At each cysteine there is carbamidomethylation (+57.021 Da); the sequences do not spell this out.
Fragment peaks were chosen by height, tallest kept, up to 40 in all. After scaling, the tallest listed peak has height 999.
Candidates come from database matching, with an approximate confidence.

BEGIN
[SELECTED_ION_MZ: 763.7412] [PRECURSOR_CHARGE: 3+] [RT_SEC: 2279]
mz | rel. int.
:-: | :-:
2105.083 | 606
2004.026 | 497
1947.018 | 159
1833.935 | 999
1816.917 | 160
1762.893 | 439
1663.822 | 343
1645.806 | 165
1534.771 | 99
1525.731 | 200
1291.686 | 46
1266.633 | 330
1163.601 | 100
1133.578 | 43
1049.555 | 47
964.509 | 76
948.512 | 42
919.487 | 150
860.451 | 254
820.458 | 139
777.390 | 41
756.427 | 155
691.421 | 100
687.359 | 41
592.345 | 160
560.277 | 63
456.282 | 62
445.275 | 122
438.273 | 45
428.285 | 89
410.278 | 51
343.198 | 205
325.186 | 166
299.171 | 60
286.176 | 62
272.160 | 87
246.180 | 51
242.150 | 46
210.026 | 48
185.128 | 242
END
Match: ALTGIAVEQDKNTQEVFAQVK (0.99)
Chemical formula: C100H165N27O34 | Mass error: +0.2 ppm | Intensity explained: 79% | Bond coverage: 16 of 20
Assigned peaks:
m/z 185.128: b2
m/z 242.150: int GIA
m/z 246.180: y2
m/z 272.160: int LTG
m/z 286.176: b3
m/z 299.171: int AQV
m/z 325.186: b4-H2O
m/z 343.198: b4
m/z 428.285: a5
m/z 438.273: b5-H2O
m/z 445.275: y4
m/z 456.282: b5
m/z 592.345: y5
m/z 691.421: y6
m/z 820.458: y7
m/z 948.512: y8
m/z 1049.555: y9
m/z 1163.601: y10
m/z 1291.686: y11
m/z 1534.771: y13
m/z 1645.806: y14-H2O
m/z 1663.822: y14
m/z 1762.893: y15
m/z 1816.917: y16-NH3
m/z 1833.935: y16
m/z 1947.018: y17
m/z 2004.026: y18
m/z 2105.083: y19

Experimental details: Protease for the digest: trypsin. MS instrument: Q Exactive Plus.